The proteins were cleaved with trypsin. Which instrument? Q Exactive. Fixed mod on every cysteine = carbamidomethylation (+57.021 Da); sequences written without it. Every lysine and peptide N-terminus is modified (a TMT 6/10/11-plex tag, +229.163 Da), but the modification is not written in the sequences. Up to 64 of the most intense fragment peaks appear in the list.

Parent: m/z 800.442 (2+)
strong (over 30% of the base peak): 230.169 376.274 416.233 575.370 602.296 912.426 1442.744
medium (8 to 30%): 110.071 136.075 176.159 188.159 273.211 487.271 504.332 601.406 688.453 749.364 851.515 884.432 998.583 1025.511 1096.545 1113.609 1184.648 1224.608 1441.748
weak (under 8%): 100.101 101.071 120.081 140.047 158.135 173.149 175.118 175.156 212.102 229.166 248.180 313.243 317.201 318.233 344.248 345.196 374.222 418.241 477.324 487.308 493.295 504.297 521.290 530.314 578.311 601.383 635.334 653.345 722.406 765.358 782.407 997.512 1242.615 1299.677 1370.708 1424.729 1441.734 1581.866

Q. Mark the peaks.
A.
* 101.07 = immonium Q
* 120.08 = immonium F
* 136.08 = immonium Y
* 230.17 = whole tag
* 273.21 = a1
* 376.27 = y1
* 416.23 = b2
* 487.27 = b3
* 487.31 = y2-NH3
* 504.33 = y2
* 575.37 = y3
* 602.30 = b4
* 688.45 = y4
* 749.36 = b5
* 851.52 = y5
* 884.43 = a6
* 912.43 = b6
* 997.51 = a7
* 998.58 = y6
* 1025.51 = b7
* 1096.55 = b8
* 1113.61 = y7
* 1184.65 = y8
* 1224.61 = b9
* 1299.68 = y9

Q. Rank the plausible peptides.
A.
1) ADADFYIAQK, probability 99%

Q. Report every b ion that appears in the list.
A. b2, b3, b4, b5, b6, b7, b8 and b9.

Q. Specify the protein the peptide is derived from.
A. Band 7 domain-containing protein (NEMVEDRAFT_v1g140391, A7T0H4), residues 259 to 268 (shared; other genes: 1).